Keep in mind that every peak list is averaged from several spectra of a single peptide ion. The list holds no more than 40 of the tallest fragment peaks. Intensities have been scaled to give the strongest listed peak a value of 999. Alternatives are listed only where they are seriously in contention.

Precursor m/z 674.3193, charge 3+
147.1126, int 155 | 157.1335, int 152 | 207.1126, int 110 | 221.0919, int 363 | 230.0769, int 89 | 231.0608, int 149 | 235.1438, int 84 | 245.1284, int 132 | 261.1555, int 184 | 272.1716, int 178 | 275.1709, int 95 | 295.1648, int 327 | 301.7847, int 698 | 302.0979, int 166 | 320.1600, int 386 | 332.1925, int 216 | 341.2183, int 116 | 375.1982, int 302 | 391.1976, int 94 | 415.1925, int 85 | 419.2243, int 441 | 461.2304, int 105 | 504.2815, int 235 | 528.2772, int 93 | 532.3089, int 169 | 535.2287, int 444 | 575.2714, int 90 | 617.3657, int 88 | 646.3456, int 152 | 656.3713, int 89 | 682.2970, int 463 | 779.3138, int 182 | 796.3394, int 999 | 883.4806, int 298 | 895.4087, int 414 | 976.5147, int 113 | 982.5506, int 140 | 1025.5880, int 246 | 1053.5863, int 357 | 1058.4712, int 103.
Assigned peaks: 147.1126 (y1), 221.0919 (b2), 261.1555 (y3), 320.1600 (b3), 341.2183 (internal GVIA), 375.1982 (y4), 504.2815 (b5), 535.2287 (y5), 617.3657 (b6), 656.3713 (b7-H2O), 682.2970 (y6), 779.3138 (y7-NH3), 796.3394 (y7), 895.4087 (y8), 1058.4712 (y9)
Assignment: YGVIALGDSSYVNFC[+57.0215]NGGK
Confidence: very high
Lower-ranked matches: none in contention
Elemental formula: C89H133N23O29S | Backbone bonds with an ion: 12 of 18 | Source protein: Flavodoxin YqcA (yqcA, P65367) | Position in protein: 87-105

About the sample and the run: The biological source of the sample is Escherichia coli. Fragmented using HCD.